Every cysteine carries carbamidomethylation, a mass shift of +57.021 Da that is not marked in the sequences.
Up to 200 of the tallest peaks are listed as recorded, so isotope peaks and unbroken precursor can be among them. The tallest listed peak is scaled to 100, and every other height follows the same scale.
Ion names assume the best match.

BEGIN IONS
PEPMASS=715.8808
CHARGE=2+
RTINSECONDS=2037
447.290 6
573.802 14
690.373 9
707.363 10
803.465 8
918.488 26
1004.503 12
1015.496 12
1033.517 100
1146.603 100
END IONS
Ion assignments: y(4) (447.290) | y(6) (690.373) | y(7) (803.465) | y(8) (918.488) | y(9) (1033.517) | y(10) (1146.603) | y(10)^2+ (573.802) | y(9)-H2O (1015.496) | prec-NH3^2+ (707.363)
Best candidate: GNILDDLNEATKK, probability 99%
Modifications: none | Elemental formula: C60H103N17O23 | Calculated mass: 1429.7413 Da | Error: +4.0 ppm | Intensity explained: 96% | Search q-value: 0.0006 | Measured neutral mass: 1429.747 Da | Order taken from the database: G1-I3, N8-E9, A10-K13

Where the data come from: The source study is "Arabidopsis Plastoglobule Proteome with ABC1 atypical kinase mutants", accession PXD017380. In terms of species, the sample is from Arabidopsis thaliana. Sample details: strain: Col-0; time: 2.5 weeks growth; medium: soil, 16 hour photoperiod. Protease: trypsin. Data acquired on Q Exactive.